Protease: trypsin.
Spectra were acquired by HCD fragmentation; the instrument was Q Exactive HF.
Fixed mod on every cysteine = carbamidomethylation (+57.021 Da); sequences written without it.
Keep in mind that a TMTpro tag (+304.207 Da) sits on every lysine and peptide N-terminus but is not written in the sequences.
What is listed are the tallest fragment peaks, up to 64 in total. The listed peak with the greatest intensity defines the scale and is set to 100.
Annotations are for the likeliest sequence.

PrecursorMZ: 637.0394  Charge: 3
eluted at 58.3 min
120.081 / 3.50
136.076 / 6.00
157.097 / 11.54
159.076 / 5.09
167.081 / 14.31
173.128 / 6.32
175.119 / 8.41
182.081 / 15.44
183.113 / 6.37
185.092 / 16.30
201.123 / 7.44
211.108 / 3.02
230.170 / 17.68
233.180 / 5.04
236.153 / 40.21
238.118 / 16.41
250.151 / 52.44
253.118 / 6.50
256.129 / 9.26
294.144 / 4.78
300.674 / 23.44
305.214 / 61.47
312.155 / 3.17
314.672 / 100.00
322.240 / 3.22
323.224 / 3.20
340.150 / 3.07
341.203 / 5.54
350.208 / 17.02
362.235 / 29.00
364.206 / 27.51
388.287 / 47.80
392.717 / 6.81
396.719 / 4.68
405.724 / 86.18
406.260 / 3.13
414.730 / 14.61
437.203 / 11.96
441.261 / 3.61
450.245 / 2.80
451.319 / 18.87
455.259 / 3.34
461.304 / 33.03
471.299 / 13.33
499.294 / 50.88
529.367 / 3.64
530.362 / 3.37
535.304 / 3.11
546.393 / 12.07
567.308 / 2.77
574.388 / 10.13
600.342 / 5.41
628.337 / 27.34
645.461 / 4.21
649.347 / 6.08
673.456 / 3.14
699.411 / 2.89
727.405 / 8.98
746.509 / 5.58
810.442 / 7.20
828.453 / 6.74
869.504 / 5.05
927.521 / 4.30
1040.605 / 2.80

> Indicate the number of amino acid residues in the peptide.
It contains 12 residues.

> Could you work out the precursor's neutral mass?
With 1.00728 as the proton mass, (m/z − 1.00728) × 3 = 1908.096 Da.

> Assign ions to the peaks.
  182.08 y1 +Y
  253.12 y2 +A
  340.15 y3 +S
  437.20 y4 +P
  869.50 y5 +K
  362.24 b1 +G
  499.29 b2 +H
  250.15 b2++
  628.34 b3 +E
  314.67 b3++
  727.41 b4 +V
  364.21 b4++
  828.45 b5 +T
  414.73 b5++
  927.52 b6 +V
  1040.61 b7 +L
  810.44 b5-H2O
  405.72 b5-H2O++
  455.26 b6-H2O++
  471.30 a2
  600.34 a3
  699.41 a4
  157.10 PS-CO internal
  159.08 SA internal
  167.08 PS-H2O internal
  173.13 VT-CO internal
  183.11 VT-H2O internal
  185.09 PS internal
  201.12 VT internal
  238.12 PSA-H2O internal
  256.13 PSA internal
  530.36 KP internal
  546.39 LK internal
  645.46 VLK internal
  746.51 TVLK internal
  136.08 imm Y
  305.21 whole tag

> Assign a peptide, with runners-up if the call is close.
GHEVTVLKPSAY
Probability: 0.99

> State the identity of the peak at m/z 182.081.
m/z 182.081 is identified as y1, representing the last residue (Y), charge 1+.

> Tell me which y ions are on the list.
y1, y2, y3, y4 and y5.